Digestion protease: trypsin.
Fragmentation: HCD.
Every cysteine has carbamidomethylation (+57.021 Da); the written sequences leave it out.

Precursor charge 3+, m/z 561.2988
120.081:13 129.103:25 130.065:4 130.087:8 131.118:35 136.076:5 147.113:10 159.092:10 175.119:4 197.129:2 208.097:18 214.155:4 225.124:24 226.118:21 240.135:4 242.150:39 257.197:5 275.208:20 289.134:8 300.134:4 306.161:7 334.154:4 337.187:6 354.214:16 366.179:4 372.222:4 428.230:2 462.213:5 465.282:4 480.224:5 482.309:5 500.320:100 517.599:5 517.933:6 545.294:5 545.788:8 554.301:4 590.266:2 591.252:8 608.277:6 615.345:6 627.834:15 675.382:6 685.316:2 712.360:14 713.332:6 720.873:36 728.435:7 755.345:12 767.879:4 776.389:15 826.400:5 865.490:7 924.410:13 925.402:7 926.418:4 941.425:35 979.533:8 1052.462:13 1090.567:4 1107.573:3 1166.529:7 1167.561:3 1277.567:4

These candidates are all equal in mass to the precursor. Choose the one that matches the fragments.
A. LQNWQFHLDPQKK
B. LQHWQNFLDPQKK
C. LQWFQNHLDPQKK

Answer C: LQWFQNHLDPQKK. Looking at matched b and y ions, we get 8 for A, 7 for B and 12 for C.

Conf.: high
Interpreted peaks:
- 120.081: immonium F
- 129.103: y(1)-H2O
- 130.087: y(1)-NH3
- 147.113: y(1)
- 159.092: immonium W
- 214.155: a(2)
- 225.124: b(2)-NH3
- 226.118: int. PQ
- 242.150: b(2)
- 257.197: y(2)-H2O
- 275.208: y(2)
- 306.161: int. WF-CO
- 334.154: int. WF
- 354.214: int. PQK
- 366.179: int. HLD
- 428.230: b(3)
- 462.213: int. QWF
- 480.224: int. NHLD
- 482.309: y(4)-H2O
- 500.320: y(4)
- 545.294: y(9)-H2O++
- 545.788: y(9)-NH3++
- 554.301: y(9)++
- 615.345: y(5)
- 627.834: y(10)++
- 712.360: y(11)-NH3++
- 720.873: y(11)++
- 728.435: y(6)
- 776.389: y(12)-NH3++
- 865.490: y(7)
- 979.533: y(8)
- 1090.567: y(9)-NH3